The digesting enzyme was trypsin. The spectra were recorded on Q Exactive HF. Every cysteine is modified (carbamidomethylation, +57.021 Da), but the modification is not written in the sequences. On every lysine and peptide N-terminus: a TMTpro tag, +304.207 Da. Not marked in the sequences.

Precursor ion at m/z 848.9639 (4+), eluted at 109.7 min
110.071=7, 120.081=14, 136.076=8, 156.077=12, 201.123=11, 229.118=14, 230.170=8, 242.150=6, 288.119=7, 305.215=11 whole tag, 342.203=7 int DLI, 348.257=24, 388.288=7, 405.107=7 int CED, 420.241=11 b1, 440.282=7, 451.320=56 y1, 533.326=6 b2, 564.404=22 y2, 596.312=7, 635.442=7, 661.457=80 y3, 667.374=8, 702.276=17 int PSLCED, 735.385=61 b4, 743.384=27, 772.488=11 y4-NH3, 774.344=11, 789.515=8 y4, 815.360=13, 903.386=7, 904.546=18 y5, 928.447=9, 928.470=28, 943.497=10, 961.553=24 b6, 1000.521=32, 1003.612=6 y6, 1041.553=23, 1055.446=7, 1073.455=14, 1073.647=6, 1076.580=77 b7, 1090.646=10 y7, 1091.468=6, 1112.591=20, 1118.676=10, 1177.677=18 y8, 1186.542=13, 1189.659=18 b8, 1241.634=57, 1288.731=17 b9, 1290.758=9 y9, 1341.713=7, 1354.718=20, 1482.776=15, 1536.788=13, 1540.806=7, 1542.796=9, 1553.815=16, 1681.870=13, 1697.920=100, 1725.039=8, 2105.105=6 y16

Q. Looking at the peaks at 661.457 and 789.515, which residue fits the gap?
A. gap=128.058; residue=glutamine (Q); residue mass=128.059

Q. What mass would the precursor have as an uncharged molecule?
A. In daltons, 3391.826, from (m/z − 1.00728) × 4.

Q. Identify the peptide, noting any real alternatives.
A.
- N(+0.98)LSDLIDLVPSLCEDLLSSVDQPLK: 0.99

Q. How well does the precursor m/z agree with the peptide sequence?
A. Since the calculated m/z is 848.9646, the error works out to -0.8 ppm.

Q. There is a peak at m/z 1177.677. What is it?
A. Ion y8 is the peak at m/z 1177.677: the last 8 residues (SSVDQPLK), charge 1+.

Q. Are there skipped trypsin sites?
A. No missed sites.

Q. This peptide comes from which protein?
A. F-actin-capping protein subunit beta (Capzb, Q5XI32), residues 24 to 48.